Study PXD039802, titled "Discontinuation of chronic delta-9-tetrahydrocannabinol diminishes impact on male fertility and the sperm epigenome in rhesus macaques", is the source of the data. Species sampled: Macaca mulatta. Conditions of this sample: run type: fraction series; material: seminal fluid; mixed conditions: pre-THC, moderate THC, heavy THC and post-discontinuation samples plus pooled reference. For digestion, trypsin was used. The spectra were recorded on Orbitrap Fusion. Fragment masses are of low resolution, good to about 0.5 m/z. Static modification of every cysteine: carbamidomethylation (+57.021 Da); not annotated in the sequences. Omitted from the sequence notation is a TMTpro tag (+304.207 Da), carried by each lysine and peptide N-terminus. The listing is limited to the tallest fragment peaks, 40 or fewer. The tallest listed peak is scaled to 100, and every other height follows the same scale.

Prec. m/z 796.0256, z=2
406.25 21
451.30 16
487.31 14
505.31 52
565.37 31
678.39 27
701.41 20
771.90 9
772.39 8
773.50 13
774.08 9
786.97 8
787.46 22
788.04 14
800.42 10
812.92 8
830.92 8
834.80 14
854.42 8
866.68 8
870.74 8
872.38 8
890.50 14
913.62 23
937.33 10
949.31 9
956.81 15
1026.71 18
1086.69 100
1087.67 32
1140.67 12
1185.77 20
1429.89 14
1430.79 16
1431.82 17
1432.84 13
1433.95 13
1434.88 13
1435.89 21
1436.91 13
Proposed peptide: TVPVVLLNK
Chance of being right: 99%
Lower-ranked matches: n/a
Modified residues: only the fixed ones; Elemental formula: C62[13C]14H133N13[15N]4O18; Monoisotopic mass: 1590.0366 Da; Precursor error: +0.1 ppm; Explained intensity: 61%; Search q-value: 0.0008; Measured neutral mass: 1590.037 Da; Termini: one end was not made by the enzyme; Stretches of unproven order: P3-V4
Interpreted peaks: y7 (1086.69), b2 (505.31), y7 13C (1087.67), y2 (565.37), y3 (678.39), b6 (913.62), b1 (406.25), y8 (1185.77), b4 (701.41), b7 (1026.71), y1 (451.30), b2-H2O (487.31), y5 (890.50), y4-H2O (773.50), b8 (1140.67), b5 (800.42), precursor-H2O^2 (786.97)